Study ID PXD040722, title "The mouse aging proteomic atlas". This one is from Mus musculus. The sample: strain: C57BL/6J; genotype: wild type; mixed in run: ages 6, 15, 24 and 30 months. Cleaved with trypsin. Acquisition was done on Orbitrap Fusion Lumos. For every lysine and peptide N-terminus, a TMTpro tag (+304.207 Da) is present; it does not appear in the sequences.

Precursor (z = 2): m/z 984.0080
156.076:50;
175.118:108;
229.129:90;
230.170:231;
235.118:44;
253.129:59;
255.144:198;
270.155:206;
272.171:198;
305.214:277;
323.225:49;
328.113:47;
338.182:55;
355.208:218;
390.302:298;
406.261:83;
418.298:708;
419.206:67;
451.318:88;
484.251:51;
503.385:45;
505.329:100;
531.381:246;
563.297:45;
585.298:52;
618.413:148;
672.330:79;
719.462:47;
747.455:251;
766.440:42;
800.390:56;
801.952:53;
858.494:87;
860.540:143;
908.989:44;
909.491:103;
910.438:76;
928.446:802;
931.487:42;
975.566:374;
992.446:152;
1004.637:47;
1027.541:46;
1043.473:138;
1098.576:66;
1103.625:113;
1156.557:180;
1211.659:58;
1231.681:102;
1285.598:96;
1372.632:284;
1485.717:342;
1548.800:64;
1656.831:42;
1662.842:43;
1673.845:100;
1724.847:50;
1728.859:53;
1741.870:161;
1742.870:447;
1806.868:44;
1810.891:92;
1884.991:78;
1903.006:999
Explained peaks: 175.118 is y1+ | 255.144 is y2-NH3+ | 272.171 is y2+ | 305.214 is intact tag | 355.208 is y3-CH4SO+ | 390.302 is a1+ | 418.298 is b1+ | 419.206 is y3+ | 484.251 is y4-CH4SO+ | 503.385 is a2+ | 531.381 is b2+ | 585.298 is y5-CH4SO+ | 618.413 is b3+ | 672.330 is y6-CH4SO+ | 719.462 is a4+ | 747.455 is b4+ | 800.390 is y7-CH4SO+ | 860.540 is b5+ | 928.446 is y8-CH4SO+ | 975.566 is b6+ | 992.446 is y8+ | 1043.473 is y9-CH4SO+ | 1103.625 is b7+ | 1156.557 is y10-CH4SO+ | 1231.681 is b8+ | 1285.598 is y11-CH4SO+ | 1372.632 is y12-CH4SO+ | 1485.717 is y13-CH4SO+ | 1548.800 is b11+
Likeliest peptide: LLSELDQQSTEM[+15.9949]PR (confidence 0.99)
PTMs: oxidation on M12; Precursor mass error: +0.6 ppm; Intensity explained: 60%; Bond coverage: 11 of 13; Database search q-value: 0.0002; Protein's organism: Mus musculus; Order not shown by the fragments: S9-E11